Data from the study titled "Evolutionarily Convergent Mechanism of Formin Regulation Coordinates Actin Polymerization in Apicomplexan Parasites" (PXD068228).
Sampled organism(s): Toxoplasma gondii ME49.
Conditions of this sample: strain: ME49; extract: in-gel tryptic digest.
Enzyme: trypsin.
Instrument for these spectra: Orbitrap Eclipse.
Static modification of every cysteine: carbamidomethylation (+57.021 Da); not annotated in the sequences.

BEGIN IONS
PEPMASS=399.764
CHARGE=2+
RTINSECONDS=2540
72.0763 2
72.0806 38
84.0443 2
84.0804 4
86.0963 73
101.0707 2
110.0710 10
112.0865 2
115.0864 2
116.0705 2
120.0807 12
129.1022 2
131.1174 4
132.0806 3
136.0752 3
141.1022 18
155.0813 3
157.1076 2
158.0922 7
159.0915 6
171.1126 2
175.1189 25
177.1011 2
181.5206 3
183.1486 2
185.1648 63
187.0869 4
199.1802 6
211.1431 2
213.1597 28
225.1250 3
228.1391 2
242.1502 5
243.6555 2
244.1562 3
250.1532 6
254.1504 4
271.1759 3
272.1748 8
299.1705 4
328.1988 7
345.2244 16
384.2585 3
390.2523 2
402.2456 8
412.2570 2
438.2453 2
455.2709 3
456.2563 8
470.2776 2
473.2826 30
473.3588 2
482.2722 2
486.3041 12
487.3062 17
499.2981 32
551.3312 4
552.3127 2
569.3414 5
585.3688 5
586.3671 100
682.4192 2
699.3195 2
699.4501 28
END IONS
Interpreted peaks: 175.12 [y1], 345.22 [y3], 473.28 [y4], 586.37 [y5], 699.45 [y6], 213.16 [b2], 157.11 [y1-H2O], 158.09 [y1-NH3], 271.18 [y2-NH3], 328.20 [y3-NH3], 455.27 [y4-H2O], 456.26 [y4-NH3], 569.34 [y5-NH3], 682.42 [y6-NH3], 185.16 [a2], 171.11 [GI internal], 242.15 [LQ internal], 299.17 [LQG internal], 412.26 [LLQG internal], 72.08 [imm. V], 84.04 [imm. Q-NH3], 86.10 [imm. L/I], 101.07 [imm. Q], 112.09 [imm. R-NH3]
Leading candidate: VLLQGIR, almost certain
Modifications: none
Elemental formula: C36H67N11O9
Calculated mass: 797.5123 Da
Matched intensity: 69%
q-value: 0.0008
From protein: Sodium/hydrogen exchanger NHE2 (TGME49_299060, A0A125YQE3)
Neutral mass: 797.513 Da
Residues whose order the peaks leave open: G5-I6